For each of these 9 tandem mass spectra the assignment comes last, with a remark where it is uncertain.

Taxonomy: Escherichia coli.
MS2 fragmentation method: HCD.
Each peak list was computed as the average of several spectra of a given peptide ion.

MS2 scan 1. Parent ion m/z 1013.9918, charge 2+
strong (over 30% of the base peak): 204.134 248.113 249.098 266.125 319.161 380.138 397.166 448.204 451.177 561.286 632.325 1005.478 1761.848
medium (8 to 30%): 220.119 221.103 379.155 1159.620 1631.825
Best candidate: QHMAAQSDRWALALEDGK
How sure: 0.90
Assigned peaks:
y2+ +GK: 204.134
y3+ +D: 319.161
y4+ +E: 448.204
y5+ +L: 561.286
y6+ +A: 632.325
y16+: 1761.848
b2+ +QH: 266.125
b3+ +M: 397.166
b2-H2O+: 248.113
b2-NH3+: 249.098
b3-H2O+: 379.155
b3-NH3+: 380.138
b4-NH3+: 451.177
precursor-NH3++: 1005.478

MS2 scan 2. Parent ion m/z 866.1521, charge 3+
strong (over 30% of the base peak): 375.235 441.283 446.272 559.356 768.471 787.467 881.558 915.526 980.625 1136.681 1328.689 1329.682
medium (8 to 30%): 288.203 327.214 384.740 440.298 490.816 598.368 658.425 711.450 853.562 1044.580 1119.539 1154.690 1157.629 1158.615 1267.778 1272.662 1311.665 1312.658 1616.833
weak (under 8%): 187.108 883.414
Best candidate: RAVITGLGIVSSIGN(deam)NQQEVLASLR
How sure: 0.60
Next best: RAVITGLGIVSSIGNN(deam)QQEVLASLR, 0.35
The fragments leave the site open.
Assigned peaks under the best match:
y2+ +LR: 288.203
y3+ +S: 375.235
y4+ +A: 446.272
y5+ +L: 559.356
y6+ +V: 658.425
y7+ +E: 787.467
y8+ +Q: 915.526
y10+ +NQ: 1157.629
y11+ +N(deam): 1272.662
y12+ +G: 1329.682
y15+ +SSI: 1616.833
b3+ +RAV: 327.214
b4+ +I: 440.298
b6+ +TG: 598.368
b7+ +L: 711.450
b8+ +G: 768.471
b8++: 384.740
b9+ +I: 881.558
b9++: 441.283
b10+ +V: 980.625
b10++: 490.816
b12+ +SS: 1154.690
b13+ +I: 1267.778
y12-H2O+: 1311.665
y12-NH3+: 1312.658
b12-H2O+: 1136.681
a9+: 853.562
int VS: 187.108

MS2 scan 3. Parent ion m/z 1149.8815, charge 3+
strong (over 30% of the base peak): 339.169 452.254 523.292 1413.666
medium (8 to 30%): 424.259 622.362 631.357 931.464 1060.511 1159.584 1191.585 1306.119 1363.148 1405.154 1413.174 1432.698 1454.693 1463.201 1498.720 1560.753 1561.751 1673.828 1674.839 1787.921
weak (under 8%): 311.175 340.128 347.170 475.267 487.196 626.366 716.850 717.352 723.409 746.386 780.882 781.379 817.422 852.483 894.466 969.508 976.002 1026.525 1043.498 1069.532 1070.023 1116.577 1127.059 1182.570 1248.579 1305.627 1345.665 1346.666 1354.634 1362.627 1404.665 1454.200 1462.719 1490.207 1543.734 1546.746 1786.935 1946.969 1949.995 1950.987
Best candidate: Q(pyro)VQLAVTNNDEN(deam)STYLIQSWVENADGVKDGR
How sure: 0.85
Next best: Q(pyro)VQLAVTNN(deam)DENSTYLIQSWVENADGVKDGR, 0.05; Q(pyro)VQLAVTN(deam)NDENSTYLIQSWVENADGVKDGR, 0.05
The fragments leave the site open.
Assigned peaks under the best match:
y3+ +DGR: 347.170
y4+ +K: 475.267
y6+ +GV: 631.357
y7+ +D: 746.386
y8+ +A: 817.422
y9+ +N: 931.464
y10+ +E: 1060.511
y11+ +V: 1159.584
y12+ +W: 1345.665
y13+ +S: 1432.698
y13++: 716.850
y14+ +Q: 1560.753
y14++: 780.882
y15+ +I: 1673.828
y16+ +L: 1786.935
y17+ +Y: 1949.995
y19++ +ST: 1069.532
y20++ +N(deam): 1127.059
y21++ +E: 1191.585
y23++ +ND: 1306.119
y24++ +N: 1363.148
y25++ +T: 1413.666
y26++ +V: 1463.201
b3+ +Q(pyro)VQ: 339.169
b4+ +L: 452.254
b5+ +A: 523.292
b6+ +V: 622.362
b7+ +T: 723.409
y10-NH3+: 1043.498
y14-NH3+: 1543.734
y21-H2O++: 1182.570
y24-NH3++: 1354.634
y25-H2O++: 1404.665
y25-NH3++: 1405.154
y26-H2O++: 1454.200
y26-NH3++: 1454.693
y27-NH3++: 1490.207
y28-NH3++: 1546.746
a3+: 311.175
a4+: 424.259
y13++ iso1: 717.352
y14++ iso1: 781.379
y19++ iso1: 1070.023
y12+ iso1: 1346.666
y14+ iso1: 1561.751
y15+ iso1: 1674.839
y16+ iso1: 1787.921
y17+ iso1: 1950.987

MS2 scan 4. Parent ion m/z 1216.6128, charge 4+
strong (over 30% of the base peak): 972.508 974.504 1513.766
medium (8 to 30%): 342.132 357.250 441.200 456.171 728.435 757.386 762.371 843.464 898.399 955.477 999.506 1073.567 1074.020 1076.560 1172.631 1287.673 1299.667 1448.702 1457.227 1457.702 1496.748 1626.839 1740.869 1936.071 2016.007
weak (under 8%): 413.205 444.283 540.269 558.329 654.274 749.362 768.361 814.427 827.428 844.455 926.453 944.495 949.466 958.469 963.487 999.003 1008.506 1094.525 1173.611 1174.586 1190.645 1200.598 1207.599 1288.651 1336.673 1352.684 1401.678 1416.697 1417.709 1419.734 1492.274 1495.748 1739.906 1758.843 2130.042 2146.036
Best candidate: QRYWGAPIPMVTLEDGTVM(ox)PTPDDQLPVILPEDVVMDGINSPIK
How sure: 0.90
Assigned peaks:
y3+ +PIK: 357.250
y4+ +S: 444.283
y5+ +N: 558.329
y7+ +GI: 728.435
y8+ +D: 843.464
y9+ +M: 974.504
y10+ +V: 1073.567
y11+ +V: 1172.631
y12+ +D: 1287.673
y13+ +E: 1416.697
y15+ +LP: 1626.839
y16+ +I: 1739.906
y18+ +PV: 1936.071
b6+: 762.371
b8+ +PI: 972.508
b10+ +PM: 1200.598
b11+ +V: 1299.667
b13+ +TL: 1513.766
b13++: 757.386
b17++: 958.469
b8-NH3+: 955.477
b13-H2O+: 1495.748
b13-NH3+: 1496.748
b15-NH3+: 1740.869
b17-H2O++: 949.466
b18-H2O++: 999.003
b18-NH3++: 999.506
int PED: 342.132
int PEDV: 441.200
int PDDQ: 456.171
int PEDVV: 540.269
int PTPDDQ: 654.274
y8+ iso1: 844.455
y13+ iso1: 1417.709

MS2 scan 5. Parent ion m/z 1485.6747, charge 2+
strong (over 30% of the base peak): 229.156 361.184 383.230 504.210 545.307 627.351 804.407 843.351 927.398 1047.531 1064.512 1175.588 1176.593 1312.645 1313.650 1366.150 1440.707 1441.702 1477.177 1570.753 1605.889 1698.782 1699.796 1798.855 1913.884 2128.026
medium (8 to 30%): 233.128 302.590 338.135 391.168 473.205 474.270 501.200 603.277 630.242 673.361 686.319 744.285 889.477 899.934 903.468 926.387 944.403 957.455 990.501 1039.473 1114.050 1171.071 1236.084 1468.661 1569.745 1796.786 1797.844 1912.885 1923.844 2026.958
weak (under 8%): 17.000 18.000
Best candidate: Q(pyro)EPYENVTLDVEEQ(deam)HQGSVMQALGER
How sure: 0.85
Next best: Q(pyro)EPYENVTLDVEEQHQ(deam)GSVMQALGER, 0.15
The fragments leave the site open.
Assigned peaks under the best match:
y3+ +GER: 361.184
y4+ +L: 474.270
y5+ +A: 545.307
y6+ +Q: 673.361
y7+ +M: 804.407
y8+ +V: 903.468
y9+ +S: 990.501
y10+ +G: 1047.531
y11+ +Q: 1175.588
y12+ +H: 1312.645
y13+ +Q(deam): 1441.702
y14+ +E: 1570.753
y15+ +E: 1699.796
y16+ +V: 1798.855
y16++: 899.934
y17+ +D: 1913.884
y17++: 957.455
y18+ +L: 2026.958
y19+ +T: 2128.026
y19++: 1064.512
y20++ +V: 1114.050
y21++ +N: 1171.071
b3+ +Q(pyro)EP: 338.135
b4+ +Y: 501.200
b5+ +E: 630.242
b6+ +N: 744.285
b7+ +V: 843.351
b8+ +T: 944.403
b16+: 1923.844
b8-H2O+: 926.387
b8-NH3+: 927.398
b9-H2O+: 1039.473
a4+: 473.205
precursor-NH3++: 1477.177
int PYEN: 504.210
int PYENV: 603.277
y11+ iso1: 1176.593
y12+ iso1: 1313.650

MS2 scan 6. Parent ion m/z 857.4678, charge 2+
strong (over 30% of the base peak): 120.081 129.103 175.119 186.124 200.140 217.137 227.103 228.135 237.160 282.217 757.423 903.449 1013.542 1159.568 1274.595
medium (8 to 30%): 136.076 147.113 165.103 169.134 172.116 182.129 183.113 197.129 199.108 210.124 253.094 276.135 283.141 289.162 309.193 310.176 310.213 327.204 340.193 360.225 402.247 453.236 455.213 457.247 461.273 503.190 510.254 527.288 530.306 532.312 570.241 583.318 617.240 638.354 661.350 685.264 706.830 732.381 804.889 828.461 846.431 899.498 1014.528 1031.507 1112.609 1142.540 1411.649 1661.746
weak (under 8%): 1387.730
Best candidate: QVVFQVNAAPGAATGGVK
How sure: 0.99
Assigned peaks:
y1+ +K: 147.113
y4+ +GGV: 360.225
y5+ +T: 461.273
y6+ +A: 532.312
y9+ +PGA: 757.423
y10+ +A: 828.461
y11+ +A: 899.498
y12+ +N: 1013.542
y13+ +V: 1112.609
y15+ +FQ: 1387.730
b2+ +QV: 228.135
b3+ +V: 327.204
y1-H2O+: 129.103
b2-H2O+: 210.124
b3-H2O+: 309.193
b3-NH3+: 310.176
b4-NH3+: 457.247
a2+: 200.140
immonium F: 120.081

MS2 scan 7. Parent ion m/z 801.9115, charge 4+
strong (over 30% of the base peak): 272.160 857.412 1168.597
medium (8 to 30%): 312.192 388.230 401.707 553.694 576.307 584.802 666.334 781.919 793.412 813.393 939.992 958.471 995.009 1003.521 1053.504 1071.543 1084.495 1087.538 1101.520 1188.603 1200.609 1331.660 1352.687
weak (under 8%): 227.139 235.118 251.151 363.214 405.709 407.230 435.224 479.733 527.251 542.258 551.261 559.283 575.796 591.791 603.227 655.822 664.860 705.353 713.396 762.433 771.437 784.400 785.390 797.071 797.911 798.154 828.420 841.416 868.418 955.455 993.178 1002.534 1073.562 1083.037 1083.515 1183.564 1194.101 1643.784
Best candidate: QTLVRNN(deam)GSEVQSLDPHKIEGVPESNISR
How sure: 0.50
Next best: QTLVRN(deam)NGSEVQSLDPHKIEGVPESNISR, 0.40
The fragments leave the site open.
Assigned peaks under the best match:
y5+: 576.307
y6+ +E: 705.353
y7++ +P: 401.707
y10+ +EGV: 1087.538
y11+ +I: 1200.609
y12++ +K: 664.860
y14++ +PH: 781.919
y18++: 1003.521
y22+++: 793.412
y5-NH3+: 559.283
y7-H2O+: 784.400
y7-NH3+: 785.390
y18-NH3++: 995.009
b7-NH3++: 405.709
b10-NH3+: 1083.515
b10-NH3++: 542.258
b11-NH3++: 591.791
b12-NH3++: 655.822
b15-NH3++: 813.393
int PHK: 363.214

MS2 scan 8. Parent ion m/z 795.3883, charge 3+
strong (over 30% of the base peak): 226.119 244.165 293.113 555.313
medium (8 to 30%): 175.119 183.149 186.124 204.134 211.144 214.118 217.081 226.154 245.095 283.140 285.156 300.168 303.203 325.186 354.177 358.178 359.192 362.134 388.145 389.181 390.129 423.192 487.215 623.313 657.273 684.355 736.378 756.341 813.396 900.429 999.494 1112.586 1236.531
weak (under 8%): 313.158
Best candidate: Q(pyro)DYEPQGASVTILVSEEPVDPK
How sure: 0.90
Assigned peaks:
y2+ +PK: 244.165
y3+ +D: 359.192
y5+ +PV: 555.313
y6+ +E: 684.355
y7+ +E: 813.396
y8+ +S: 900.429
y9+ +V: 999.494
y10+ +L: 1112.586
b3+ +Q(pyro)DY: 390.129
y2-H2O+: 226.154
a3+: 362.134
int PQG: 283.140
int PQGA: 354.177

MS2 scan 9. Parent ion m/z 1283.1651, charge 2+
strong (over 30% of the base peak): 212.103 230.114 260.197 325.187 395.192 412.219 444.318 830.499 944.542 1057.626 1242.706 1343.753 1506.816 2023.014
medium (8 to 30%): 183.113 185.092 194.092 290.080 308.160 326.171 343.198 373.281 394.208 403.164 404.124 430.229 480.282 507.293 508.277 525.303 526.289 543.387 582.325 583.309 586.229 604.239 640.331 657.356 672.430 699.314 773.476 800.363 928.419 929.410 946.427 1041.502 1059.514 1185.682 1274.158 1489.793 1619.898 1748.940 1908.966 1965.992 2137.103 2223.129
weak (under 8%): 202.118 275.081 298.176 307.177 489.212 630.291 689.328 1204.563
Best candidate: QTISLGGC(cam)EIYTGQLNGTEVALLK
How sure: 0.99
Assigned peaks:
y2+ +LK: 260.197
y3+ +L: 373.281
y4+ +A: 444.318
y5+ +V: 543.387
y6+ +E: 672.430
y7+ +T: 773.476
y8+ +G: 830.499
y9+ +N: 944.542
y10+ +L: 1057.626
y11+ +Q: 1185.682
y12+ +G: 1242.706
y13+ +T: 1343.753
y14+ +Y: 1506.816
y15+ +I: 1619.898
y16+ +E: 1748.940
y17+ +C(cam): 1908.966
y18+ +G: 1965.992
y21+ +SLG: 2223.129
b2+ +QT: 230.114
b3+ +I: 343.198
b4+ +S: 430.229
b7+ +LGG: 657.356
b9+ +C(cam)E: 946.427
b10+ +I: 1059.514
y14-NH3+: 1489.793
b2-H2O+: 212.103
b3-H2O+: 325.187
b3-NH3+: 326.171
b4-H2O+: 412.219
b5-H2O+: 525.303
b5-NH3+: 526.289
b6-H2O+: 582.325
b6-NH3+: 583.309
b7-NH3+: 640.331
b8-NH3+: 800.363
b9-H2O+: 928.419
b9-NH3+: 929.410
b10-H2O+: 1041.502
b11-H2O+: 1204.563
a2+: 202.118
precursor-H2O++: 1274.158
int GGC(cam): 275.081
int C(cam)E: 290.080
int C(cam)EI: 403.164
int GGC(cam)E: 404.124